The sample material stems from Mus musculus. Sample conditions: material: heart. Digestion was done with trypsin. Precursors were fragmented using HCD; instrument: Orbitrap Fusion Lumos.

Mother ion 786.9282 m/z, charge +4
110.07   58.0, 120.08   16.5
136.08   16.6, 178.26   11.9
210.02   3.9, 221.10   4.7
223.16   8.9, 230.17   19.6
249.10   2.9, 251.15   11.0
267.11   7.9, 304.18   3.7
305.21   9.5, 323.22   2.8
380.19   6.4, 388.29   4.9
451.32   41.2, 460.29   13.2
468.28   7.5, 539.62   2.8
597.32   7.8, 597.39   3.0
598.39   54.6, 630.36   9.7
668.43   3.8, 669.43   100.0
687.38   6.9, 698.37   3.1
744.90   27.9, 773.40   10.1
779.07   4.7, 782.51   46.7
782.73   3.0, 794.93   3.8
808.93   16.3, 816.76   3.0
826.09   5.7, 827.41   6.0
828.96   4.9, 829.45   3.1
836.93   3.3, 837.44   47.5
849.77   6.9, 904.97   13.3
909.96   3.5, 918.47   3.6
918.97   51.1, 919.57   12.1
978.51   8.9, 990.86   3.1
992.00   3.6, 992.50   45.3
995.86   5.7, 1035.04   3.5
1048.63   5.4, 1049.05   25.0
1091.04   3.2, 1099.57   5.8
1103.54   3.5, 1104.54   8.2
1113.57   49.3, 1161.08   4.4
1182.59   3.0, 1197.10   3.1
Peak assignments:
451.32 y1
598.39 y2
669.43 y3
782.51 y4
919.57 y5
460.29 y5 2+
828.96 y12 2+
468.28 b1
597.32 b2
698.37 b3
827.41 b4
630.36 b5 2+
687.38 b6 2+
744.90 b7 2+
773.40 b8 2+
808.93 b9 2+
837.44 b10 2+
918.97 b11 2+
992.50 b12 2+
1049.05 b13 2+
1113.57 b14 2+
826.09 b16 3+
849.77 b17 3+
909.96 b11-H2O 2+
223.16 HL-CO internal
249.10 EH-H2O internal
251.15 HL internal
267.11 EH internal
380.19 LEH internal
110.07 Imm-H
120.08 Imm-F
136.08 Imm-Y
305.21 cleaved tag
Peptide: (tmtpro)-YETEK(tmtpro)NN(deam)GAGYFLEHLAFK(tmtpro)
Confidence in the match: 0.98
Modifications: a TMTpro tag on the N-terminus, a TMTpro tag on K5, deamidation on N7 and a TMTpro tag on K19; Elemental formula: C127[13C]21H221N27[15N]6O41; Theoretical neutral mass: 3143.6749 Da; Precursor error: +2.8 ppm; Intensity explained: 82%; Protein: Cytochrome b-c1 complex subunit 1, mitochondrial (Uqcrc1, Q9CZ13); Measured neutral mass: 3143.684 Da; Residues whose order the peaks leave open: none